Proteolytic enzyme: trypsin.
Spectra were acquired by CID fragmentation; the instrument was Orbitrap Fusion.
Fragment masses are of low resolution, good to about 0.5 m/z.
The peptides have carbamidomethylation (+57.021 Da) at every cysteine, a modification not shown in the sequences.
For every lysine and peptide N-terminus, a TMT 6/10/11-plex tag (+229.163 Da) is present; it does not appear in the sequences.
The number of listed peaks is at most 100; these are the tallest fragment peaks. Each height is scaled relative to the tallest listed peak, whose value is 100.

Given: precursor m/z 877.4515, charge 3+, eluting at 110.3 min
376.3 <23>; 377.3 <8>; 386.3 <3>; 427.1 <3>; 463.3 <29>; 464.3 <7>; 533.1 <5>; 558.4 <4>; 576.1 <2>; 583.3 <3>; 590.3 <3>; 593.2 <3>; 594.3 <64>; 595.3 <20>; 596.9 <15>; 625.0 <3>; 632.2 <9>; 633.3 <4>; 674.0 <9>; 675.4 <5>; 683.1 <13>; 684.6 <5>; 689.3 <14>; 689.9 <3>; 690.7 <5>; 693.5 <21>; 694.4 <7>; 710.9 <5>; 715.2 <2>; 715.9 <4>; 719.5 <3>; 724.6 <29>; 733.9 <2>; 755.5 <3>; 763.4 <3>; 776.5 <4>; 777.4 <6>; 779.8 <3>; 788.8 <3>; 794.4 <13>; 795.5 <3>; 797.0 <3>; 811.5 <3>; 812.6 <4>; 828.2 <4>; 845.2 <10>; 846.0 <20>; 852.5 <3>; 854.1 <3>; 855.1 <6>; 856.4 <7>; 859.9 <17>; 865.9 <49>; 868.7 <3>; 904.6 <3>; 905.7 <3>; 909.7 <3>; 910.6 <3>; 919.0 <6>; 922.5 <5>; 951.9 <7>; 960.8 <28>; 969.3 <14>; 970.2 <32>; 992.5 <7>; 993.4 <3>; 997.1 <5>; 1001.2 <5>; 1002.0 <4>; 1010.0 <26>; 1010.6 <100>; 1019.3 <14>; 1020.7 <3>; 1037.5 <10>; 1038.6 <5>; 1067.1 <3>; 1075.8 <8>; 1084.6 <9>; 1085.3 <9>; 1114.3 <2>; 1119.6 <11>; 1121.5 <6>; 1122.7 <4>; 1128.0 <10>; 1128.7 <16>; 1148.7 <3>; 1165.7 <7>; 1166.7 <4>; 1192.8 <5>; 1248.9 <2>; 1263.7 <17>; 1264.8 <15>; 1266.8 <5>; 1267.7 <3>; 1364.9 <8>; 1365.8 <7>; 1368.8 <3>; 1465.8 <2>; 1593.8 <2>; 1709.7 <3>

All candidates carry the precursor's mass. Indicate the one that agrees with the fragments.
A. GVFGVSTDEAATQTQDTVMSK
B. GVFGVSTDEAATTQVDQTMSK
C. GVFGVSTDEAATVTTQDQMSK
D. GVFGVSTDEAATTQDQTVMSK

D, i.e. GVFGVSTDEAATTQDQTVMSK.

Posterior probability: 0.99
Peak identities: 376.3 = y1, 377.3 = y1 M+1, 386.3 = b2, 463.3 = y2, 464.3 = y2 M+1, 590.3 = b4, 594.3 = y3, 595.3 = y3 M+1, 596.9 = b10++, 632.2 = b11++, 674.0 = b12-H2O++, 683.1 = b12++, 689.3 = b5, 693.5 = y4, 694.4 = y4 M+1, 724.6 = b13-H2O++, 755.5 = y12++, 777.4 = y5-NH3, 794.4 = y5, 795.5 = y5 M+1, 846.0 = b15-H2O++, 922.5 = y6, 960.8 = b17-H2O++, 969.3 = b17++, 992.5 = b8, 993.4 = b8 M+1, 1010.0 = b18-H2O++, 1019.3 = b18++, 1037.5 = y7, 1038.6 = y7 M+1, 1075.8 = b19-H2O++, 1084.6 = b19++, 1121.5 = b9, 1122.7 = b9 M+1, 1128.0 = b20++, 1165.7 = y8, 1166.7 = y8 M+1, 1263.7 = b11, 1264.8 = b11 M+1, 1266.8 = y9, 1267.7 = y9 M+1, 1364.9 = b12, 1365.8 = b12 M+1, 1465.8 = b13, 1593.8 = b14